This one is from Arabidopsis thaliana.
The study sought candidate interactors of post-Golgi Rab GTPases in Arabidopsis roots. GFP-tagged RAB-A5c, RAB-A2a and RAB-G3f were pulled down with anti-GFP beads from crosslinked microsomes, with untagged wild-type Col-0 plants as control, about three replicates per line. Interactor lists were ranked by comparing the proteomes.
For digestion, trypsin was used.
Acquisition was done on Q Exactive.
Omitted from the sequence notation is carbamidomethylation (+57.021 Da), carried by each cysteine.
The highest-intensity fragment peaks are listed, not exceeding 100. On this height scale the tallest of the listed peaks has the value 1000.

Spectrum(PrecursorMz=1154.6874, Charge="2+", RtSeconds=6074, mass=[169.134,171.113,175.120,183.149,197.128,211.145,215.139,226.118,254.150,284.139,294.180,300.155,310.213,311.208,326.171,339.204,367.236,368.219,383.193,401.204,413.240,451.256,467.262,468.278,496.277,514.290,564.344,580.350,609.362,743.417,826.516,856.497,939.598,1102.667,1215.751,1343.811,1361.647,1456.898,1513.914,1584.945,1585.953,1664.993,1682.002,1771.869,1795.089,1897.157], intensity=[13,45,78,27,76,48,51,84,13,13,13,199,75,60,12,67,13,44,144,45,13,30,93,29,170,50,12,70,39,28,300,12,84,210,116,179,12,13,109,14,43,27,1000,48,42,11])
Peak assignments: {"175.120": "y1 +R", "826.516": "y7", "939.598": "y8 +L", "1102.667": "y9 +Y", "1215.751": "y10 +I", "1343.811": "y11 +Q", "1456.898": "y12 +I", "1513.914": "y13 +G", "1584.945": "y14 +A", "1682.002": "y15 +P", "1795.089": "y16 +L", "171.113": "b2 +LG", "300.155": "b3 +E", "413.240": "b4 +L", "514.290": "b5 +T", "1664.993": "y15-NH3", "496.277": "b5-H2O", "609.362": "b6-H2O", "183.149": "int. LP-CO", "197.128": "int. LT-H2O", "211.145": "int. LP", "215.139": "int. LT", "226.118": "int. PAG", "339.204": "int. LPAG", "401.204": "int. GELT", "467.262": "int. PAGIQ", "580.350": "int. PAGIQI"}
Best match: LGELTLPAGIQIYLPTILVQR [99%]
Matched intensity: 84%